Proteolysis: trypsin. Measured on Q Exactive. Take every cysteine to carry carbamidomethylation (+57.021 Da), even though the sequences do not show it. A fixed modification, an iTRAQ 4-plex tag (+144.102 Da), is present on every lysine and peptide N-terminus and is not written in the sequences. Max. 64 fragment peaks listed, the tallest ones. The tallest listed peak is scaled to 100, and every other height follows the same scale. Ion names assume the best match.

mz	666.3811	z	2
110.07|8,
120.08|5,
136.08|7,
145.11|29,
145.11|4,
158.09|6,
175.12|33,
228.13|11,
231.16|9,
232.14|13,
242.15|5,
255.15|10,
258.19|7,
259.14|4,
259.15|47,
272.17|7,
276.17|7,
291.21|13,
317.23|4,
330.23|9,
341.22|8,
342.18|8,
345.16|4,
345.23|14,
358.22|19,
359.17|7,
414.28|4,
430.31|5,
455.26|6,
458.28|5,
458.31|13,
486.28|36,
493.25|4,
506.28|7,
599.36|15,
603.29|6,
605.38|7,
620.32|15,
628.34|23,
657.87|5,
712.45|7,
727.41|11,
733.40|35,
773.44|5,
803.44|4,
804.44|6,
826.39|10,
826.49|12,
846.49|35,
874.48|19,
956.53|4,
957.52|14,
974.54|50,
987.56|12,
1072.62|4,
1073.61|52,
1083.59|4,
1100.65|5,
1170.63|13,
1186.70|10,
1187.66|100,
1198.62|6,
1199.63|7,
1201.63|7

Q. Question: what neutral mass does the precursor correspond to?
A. A neutral mass of 1330.748 Da follows from (m/z − 1.00728) × 2.

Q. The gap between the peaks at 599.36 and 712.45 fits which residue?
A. A difference of 113.09 is observed; it matches leucine or isoleucine (L/I), residue mass 113.08.

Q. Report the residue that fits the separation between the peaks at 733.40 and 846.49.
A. Gap: 113.09 | Match: leucine or isoleucine (L/I) | Residue mass: 113.08

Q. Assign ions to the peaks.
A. 175.12: y1 +R, 276.17: y2 +T, 506.28: y4 +MV, 620.32: y5 +N, 733.40: y6 +L, 846.49: y7 +I, 974.54: y8 +Q, 1073.61: y9 +V, 259.15: b1 +N, 358.22: b2 +V, 486.28: b3 +Q, 599.36: b4 +I, 712.45: b5 +L, 826.49: b6 +N, 957.52: b7 +M, 158.09: y1-NH3, 259.14: y2-NH3, 603.29: y5-NH3, 956.53: y8-H2O, 231.16: a1, 330.23: a2, 458.28: a3, 657.87: prec-NH3++, 228.13: int(VQ), 242.15: int(QI), 341.22: int(VQI), 345.16: int(NMV), 359.17: int(LNM), 145.11: tag ion

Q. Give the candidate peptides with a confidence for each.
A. NVQILNMVTR
Estimated confidence: 0.99
Next best: nothing close